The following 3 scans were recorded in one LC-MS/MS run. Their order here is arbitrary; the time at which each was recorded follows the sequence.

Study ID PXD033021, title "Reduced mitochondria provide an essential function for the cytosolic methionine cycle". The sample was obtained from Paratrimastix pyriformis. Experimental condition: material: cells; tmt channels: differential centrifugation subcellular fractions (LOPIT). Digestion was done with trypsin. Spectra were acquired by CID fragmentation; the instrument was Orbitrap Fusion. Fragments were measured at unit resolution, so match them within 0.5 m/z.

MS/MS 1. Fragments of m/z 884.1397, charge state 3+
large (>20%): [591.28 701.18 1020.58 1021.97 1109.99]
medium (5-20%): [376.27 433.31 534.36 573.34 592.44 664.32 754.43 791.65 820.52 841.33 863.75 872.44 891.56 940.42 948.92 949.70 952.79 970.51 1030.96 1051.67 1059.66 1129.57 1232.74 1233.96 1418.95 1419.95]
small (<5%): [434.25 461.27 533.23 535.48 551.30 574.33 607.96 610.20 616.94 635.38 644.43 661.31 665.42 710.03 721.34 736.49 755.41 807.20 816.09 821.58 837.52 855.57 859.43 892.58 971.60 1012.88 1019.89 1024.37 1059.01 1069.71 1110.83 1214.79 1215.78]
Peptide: (+229.16)-SYAIGVAEPTSIYVDTYGTGK(+229.16)
Match confidence: 0.99
What each peak is: y1 at 376.27, y2 at 433.31, y3 at 534.36, y4 at 591.28, y5 at 754.43, y6 at 855.57, y7 at 970.51, y8 at 1069.71, y9 at 1232.74, y9++ at 616.94, y13++ at 816.09, b3 at 551.30, b5 at 721.34, b6 at 820.52, b7 at 891.56, b8 at 1020.58, b12++ at 710.03, b13++ at 791.65, b14++ at 841.33, b17++ at 1030.96, b18++ at 1059.01, b19++ at 1109.99, y4-H2O at 573.34, y5-H2O at 736.49, y6-H2O at 837.52, b3-H2O at 533.23, b11-H2O++ at 644.43, b12-H2O++ at 701.18, b17-H2O++ at 1021.97, y2 13C at 434.25, y4 13C at 592.44, y5 13C at 755.41, b6 13C at 821.58, b7 13C at 892.58, y7 13C at 971.60
Recorded at 125.5 min

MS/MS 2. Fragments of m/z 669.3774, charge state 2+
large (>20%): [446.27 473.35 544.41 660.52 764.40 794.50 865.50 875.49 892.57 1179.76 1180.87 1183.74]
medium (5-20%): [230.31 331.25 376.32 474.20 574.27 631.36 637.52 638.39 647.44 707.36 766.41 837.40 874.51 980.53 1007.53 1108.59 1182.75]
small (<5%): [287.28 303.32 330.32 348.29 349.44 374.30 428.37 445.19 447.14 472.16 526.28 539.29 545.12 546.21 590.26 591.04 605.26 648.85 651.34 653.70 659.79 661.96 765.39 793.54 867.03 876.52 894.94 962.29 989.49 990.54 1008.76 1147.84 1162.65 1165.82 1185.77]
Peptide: (+229.16)-TDQGYAPK(+229.16)
Match confidence: 0.99
What each peak is: y1 at 376.32, y2 at 473.35, y3 at 544.41, y4 at 707.36, y5 at 764.40, y6 at 892.57, y7 at 1007.53, b1 at 331.25, b2 at 446.27, b3 at 574.27, b4 at 631.36, b5 at 794.50, b6 at 865.50, y3-H2O at 526.28, y6-H2O at 874.51, y6-NH3 at 875.49, b2-H2O at 428.37, a1 at 303.32, a3 at 546.21, a5 at 766.41, a6 at 837.40, precursor-H2O++ at 660.52, b2 13C at 447.14, y2 13C at 474.20, y5 13C at 765.39, y6-NH3 13C at 876.52
Recorded at 55.5 min

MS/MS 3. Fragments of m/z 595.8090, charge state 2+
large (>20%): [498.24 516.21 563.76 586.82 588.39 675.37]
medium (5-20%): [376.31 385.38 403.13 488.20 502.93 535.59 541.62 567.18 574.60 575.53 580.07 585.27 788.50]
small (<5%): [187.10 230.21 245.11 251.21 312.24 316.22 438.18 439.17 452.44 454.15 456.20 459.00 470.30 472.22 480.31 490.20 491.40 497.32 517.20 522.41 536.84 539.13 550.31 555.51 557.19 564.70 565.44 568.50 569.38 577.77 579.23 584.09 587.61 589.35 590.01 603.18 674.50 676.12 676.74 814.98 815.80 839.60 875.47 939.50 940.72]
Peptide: ADESISPDK(+229.16)
Match confidence: 0.99
What each peak is: y1 at 376.31, y2 at 491.40, y3 at 588.39, y4 at 675.37, y5 at 788.50, y6 at 875.47, b2 at 187.10, b3 at 316.22, b4 at 403.13, b5 at 516.21, b6 at 603.18, b5-H2O at 498.24, b6-H2O at 585.27, a5 at 488.20, precursor-H2O++ at 586.82, b5 13C at 517.20, y3 13C at 589.35
Recorded at 49.3 min